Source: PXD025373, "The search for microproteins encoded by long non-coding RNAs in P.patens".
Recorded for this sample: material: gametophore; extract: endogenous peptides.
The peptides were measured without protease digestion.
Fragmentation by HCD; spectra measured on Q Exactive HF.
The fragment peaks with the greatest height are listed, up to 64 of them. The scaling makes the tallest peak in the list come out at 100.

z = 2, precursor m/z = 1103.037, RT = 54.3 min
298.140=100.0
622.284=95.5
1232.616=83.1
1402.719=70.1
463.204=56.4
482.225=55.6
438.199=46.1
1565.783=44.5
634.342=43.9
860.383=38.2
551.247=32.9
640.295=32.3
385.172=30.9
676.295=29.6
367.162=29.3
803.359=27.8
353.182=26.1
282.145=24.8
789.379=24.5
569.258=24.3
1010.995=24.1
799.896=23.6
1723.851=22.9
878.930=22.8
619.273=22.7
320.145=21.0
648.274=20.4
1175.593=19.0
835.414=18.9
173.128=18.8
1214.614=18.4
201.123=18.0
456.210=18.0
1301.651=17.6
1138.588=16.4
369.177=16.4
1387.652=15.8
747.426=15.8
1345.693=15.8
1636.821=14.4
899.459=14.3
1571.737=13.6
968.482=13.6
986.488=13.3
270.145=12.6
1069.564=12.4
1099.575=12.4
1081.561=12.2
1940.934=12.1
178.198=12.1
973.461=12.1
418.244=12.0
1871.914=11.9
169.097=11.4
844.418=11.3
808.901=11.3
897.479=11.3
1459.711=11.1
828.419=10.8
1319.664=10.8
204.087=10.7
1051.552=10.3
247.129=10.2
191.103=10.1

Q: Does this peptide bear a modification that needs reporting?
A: Yes. Reportable: acetylation on the N-terminus.

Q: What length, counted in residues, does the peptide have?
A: Residues: 22.

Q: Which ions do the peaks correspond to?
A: 247.129 (y2 +ID), 634.342 (y6), 747.426 (y7 +L), 1175.593 (y11), 1232.616 (y12 +G), 1345.693 (y13 +L), 1402.719 (y14 +G), 1565.783 (y15 +Y), 1636.821 (y16 +A), 1723.851 (y17 +S), 1010.995 (y20^2 +PAE), 282.145 (b3 +[+42.0106]-AAP), 353.182 (b4 +A), 482.225 (b5 +E), 569.258 (b6 +S), 640.295 (b7 +A), 803.359 (b8 +Y), 860.383 (b9 +G), 973.461 (b10 +L), 1571.737 (b16), 1871.914 (b19 +KTA), 1214.614 (y12-H2O), 551.247 (b6-H2O), 622.284 (b7-H2O), 1940.934 (b20-H2O), 169.097 (int(AP)), 173.128 (int(SI-CO)), 201.123 (int(SI)), 298.140 (int(PAE)), 369.177 (int(APAE)), 385.172 (int(PAES)), 456.210 (int(PAESA)), 619.273 (int(PAESAY))

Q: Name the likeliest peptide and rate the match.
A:
  [+42.0106]-AAPAESAYGLGGNEQLKTASID - 99%

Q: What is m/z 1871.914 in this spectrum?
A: That's b19 at m/z 1871.914, in other words the first 19 residues (AAPAESAYGLGGNEQLKTA), charge 1+.